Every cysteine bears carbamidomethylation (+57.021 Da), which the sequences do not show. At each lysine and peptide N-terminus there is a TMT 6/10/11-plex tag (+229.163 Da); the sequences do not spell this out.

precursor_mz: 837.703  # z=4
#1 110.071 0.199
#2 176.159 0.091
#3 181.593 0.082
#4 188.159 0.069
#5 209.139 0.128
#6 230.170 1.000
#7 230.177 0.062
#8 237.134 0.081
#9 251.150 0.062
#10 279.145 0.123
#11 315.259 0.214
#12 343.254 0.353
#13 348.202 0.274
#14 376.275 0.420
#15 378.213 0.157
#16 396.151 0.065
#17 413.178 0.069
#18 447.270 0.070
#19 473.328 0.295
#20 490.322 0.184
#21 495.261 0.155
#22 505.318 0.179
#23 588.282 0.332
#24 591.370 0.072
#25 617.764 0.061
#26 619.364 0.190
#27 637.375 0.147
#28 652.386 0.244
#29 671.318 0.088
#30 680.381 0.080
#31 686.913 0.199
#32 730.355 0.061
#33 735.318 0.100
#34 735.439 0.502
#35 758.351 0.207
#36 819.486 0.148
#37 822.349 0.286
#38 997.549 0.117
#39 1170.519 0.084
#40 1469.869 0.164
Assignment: ENDM[Oxidation]SPSNNVVPIHVPPTTENKPK (prob. 90%)
PTMs: oxidation on M4 | Chemical formula: C137[13C]12H242N35[15N]3O46S | Share of listed intensity explained: 58% | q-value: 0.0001 | From protein: Ras-related protein Rab-11A (RAB11A, Q52NJ1) | Residues: 186-209 | Species: Sus scrofa | Neutral mass: 3346.783 Da | Order not shown by the fragments: E1-D3, P6-V15, P17-K22
Assignments: 110.071 (imm. H) | 230.170 (tag ion) | 348.202 (int. PIH) | 376.275 (y1) | 413.178 (int. PSNN) | 447.270 (int. VPIH) | 473.328 (y2) | 588.282 (b3) | 671.318 (b4-CH4SO) | 686.913 (y8^2+) | 735.318 (b4) | 735.439 (y9^2+) | 758.351 (b5-CH4SO) | 822.349 (b5) | 1170.519 (b9-CH4SO) | 1469.869 (y9)

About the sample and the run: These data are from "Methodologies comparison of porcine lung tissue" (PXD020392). This sample is of Sus scrofa domesticus origin. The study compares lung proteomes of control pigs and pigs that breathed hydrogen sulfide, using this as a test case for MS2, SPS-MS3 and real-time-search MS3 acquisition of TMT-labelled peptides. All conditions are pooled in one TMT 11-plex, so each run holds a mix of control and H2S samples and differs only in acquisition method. Recorded for this sample: material: lung tissue; tmt mix: control and hydrogen sulfide inhalation lung samples; fraction: fraction 4. The protein sample was treated with trypsin for digestion. Fragmentation was carried out by HCD, with Orbitrap Fusion Lumos as the instrument.